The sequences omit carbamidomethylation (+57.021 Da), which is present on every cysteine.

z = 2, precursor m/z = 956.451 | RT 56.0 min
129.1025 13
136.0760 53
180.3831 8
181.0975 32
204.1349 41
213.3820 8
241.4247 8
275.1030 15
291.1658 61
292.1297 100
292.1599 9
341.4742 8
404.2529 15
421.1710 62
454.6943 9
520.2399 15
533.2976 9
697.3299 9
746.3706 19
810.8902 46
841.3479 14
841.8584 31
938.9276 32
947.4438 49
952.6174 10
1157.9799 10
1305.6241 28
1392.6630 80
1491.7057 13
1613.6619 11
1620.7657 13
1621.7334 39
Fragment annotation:
b2	292.1297
y12	1392.6630
b3	421.1710
y3	291.1658
imm. Y	136.0760
prec-H2O²⁺	947.4438
y14²⁺	810.8902
y2	204.1349
b13	1621.7334
y11	1305.6241
y13²⁺	746.3706
b4	520.2399
b2-NH3	275.1030
y4	404.2529
y1-H2O	129.1025
y14	1620.7657
y13	1491.7057
y5	533.2976
Proposed peptide: YQEVSTEEQREEISGK
Est. probability: 0.99
Modified residues: none
Calculated monoisotopic mass: 1910.8858 Da
Source protein: Hypoxia up-regulated protein 1 (HYOU1, Q9Y4L1)
Location: 759-774
Stretches of unproven order: Y1-Q2, T6-E11, G15-K16

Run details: The sample was prepared from Homo sapiens. The sample: method: Q Exactive, LC-MS/MS. Ions fragmented via HCD.